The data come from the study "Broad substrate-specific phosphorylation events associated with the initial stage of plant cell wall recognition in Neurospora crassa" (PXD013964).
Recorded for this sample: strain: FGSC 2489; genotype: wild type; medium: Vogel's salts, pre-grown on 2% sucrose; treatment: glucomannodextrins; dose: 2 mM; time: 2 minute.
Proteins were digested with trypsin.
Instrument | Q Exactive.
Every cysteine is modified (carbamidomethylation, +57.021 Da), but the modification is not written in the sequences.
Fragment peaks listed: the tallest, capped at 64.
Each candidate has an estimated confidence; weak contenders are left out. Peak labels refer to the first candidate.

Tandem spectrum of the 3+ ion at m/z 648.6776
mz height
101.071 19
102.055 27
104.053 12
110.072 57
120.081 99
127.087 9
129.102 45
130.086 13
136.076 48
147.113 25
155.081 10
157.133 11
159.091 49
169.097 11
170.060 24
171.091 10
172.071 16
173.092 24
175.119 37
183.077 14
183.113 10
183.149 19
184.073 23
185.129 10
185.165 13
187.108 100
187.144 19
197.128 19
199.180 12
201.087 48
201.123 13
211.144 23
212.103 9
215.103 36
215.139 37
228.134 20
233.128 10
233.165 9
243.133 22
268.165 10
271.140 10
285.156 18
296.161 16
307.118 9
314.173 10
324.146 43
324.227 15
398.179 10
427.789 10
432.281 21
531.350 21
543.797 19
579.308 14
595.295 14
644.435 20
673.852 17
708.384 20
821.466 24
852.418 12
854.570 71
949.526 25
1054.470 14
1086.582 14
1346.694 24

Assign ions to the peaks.
175.119 = y1 +R, 595.295 = y4 +YAW, 708.384 = y5 +L, 821.466 = y6 +I, 949.526 = y7 +Q, 1086.582 = y8 +H, 543.797 = y8^2, 1346.694 = y10 +PY, 673.852 = y10^2, 215.103 = b2 +DV, 187.108 = a2, 271.140 = int NGV, 285.156 = int LNG, 398.179 = int PYH, 101.071 = immonium Q, 110.072 = immonium H, 136.076 = immonium Y, 159.091 = immonium W

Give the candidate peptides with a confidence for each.
DVLNGVPYHQILYAWR (99%)

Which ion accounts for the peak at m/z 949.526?
Assignment for m/z 949.526: y7, i.e. the last 7 residues (QILYAWR), charge 1+.

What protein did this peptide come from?
Uncharacterized protein (NCU02742, Q7SGA8), residues 1056 to 1071.

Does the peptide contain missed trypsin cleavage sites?
No, none.